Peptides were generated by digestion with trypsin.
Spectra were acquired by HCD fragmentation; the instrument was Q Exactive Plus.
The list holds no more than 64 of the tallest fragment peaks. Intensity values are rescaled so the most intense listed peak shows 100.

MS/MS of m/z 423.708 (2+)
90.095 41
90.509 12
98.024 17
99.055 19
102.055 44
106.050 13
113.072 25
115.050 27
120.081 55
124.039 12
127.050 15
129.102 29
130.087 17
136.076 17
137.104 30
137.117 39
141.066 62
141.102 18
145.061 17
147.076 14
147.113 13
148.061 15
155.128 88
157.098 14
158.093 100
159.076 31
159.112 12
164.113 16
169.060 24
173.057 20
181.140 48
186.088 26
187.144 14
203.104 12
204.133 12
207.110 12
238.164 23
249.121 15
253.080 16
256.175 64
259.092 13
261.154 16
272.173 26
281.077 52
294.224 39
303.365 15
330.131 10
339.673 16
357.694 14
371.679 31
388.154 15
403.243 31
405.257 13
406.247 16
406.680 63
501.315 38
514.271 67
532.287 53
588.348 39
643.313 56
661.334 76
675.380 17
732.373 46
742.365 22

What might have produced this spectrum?
NAEEFTK[Label:13C(6)15N(2)], probability 0.99

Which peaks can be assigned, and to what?
a2 = 158.093, y1 = 155.128, y5 = 661.334, y4-H2O = 514.271, y2 = 256.175, y5-H2O = 643.313, F immonium = 120.081, y4 = 532.287, y6 = 732.373, E immonium = 102.055, y1-H2O = 137.117, y3 = 403.243, b2 = 186.088, b2-NH3 = 169.060, y2-H2O = 238.164, AEE internal = 330.131